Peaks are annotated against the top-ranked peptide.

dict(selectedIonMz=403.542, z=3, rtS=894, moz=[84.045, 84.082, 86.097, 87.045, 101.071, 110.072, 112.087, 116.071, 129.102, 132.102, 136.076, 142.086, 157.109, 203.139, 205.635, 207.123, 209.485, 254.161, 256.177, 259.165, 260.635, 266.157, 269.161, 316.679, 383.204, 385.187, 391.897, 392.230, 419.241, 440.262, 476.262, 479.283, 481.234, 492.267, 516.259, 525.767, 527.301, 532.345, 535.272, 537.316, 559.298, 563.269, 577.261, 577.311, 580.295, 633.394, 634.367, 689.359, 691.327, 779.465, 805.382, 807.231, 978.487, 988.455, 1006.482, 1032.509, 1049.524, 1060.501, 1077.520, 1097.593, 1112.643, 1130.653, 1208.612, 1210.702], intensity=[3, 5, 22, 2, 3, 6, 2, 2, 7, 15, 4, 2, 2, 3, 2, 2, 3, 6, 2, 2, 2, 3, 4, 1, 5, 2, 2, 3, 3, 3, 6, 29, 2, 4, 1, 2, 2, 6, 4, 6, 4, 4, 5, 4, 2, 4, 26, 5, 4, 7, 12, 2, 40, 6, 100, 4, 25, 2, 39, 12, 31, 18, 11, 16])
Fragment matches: 132.102 is y1+ +L; 203.139 is y2+ +A; 689.359 is y6+; 254.161 is b2+ +RP; 383.204 is b3+ +E; 260.635 is b4++ +H; 1006.482 is b8+; 1077.520 is b9+ +A; 1060.501 is b9-NH3+; 978.487 is a8+; 1049.524 is a9+; 1208.612 is p+; 84.045 is imm E-H2O; 86.097 is imm L/I; 110.072 is imm H; 112.087 is imm R-NH3
Candidate: RPEHNRSEAL - almost certain, 99%
Modifications: none
Calculated monoisotopic mass: 1207.6058 Da
Matched intensity: 51%
Backbone bonds with an ion: 5 of 9
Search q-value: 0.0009
From protein: Methionine-R-sulfoxide reductase B1 (MSRB1, Q9NZV6)
Residues: 58-67
Species: Homo sapiens
Order not shown by the fragments: R1-P2, N5-E8
Apparently also in the isolation window: RVYGTTGTKVK (3+, m/z 403.90): 256.177 is b2+; 419.241 is b3+; 476.262 is b4+; 532.345 is y5+; 577.311 is b5+; 633.394 is y6+

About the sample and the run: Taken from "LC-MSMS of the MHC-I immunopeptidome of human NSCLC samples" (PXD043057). The biological source of the sample is Homo sapiens. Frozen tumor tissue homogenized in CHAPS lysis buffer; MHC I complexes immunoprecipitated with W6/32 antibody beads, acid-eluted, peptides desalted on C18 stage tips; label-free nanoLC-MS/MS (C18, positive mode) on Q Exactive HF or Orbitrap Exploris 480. Conditions of this sample: material: lung tumor tissue; clinical group: non-small cell lung carcinoma; extract: MHC class I immunoprecipitation (W6/32), eluted peptides. Digestion enzyme: none used.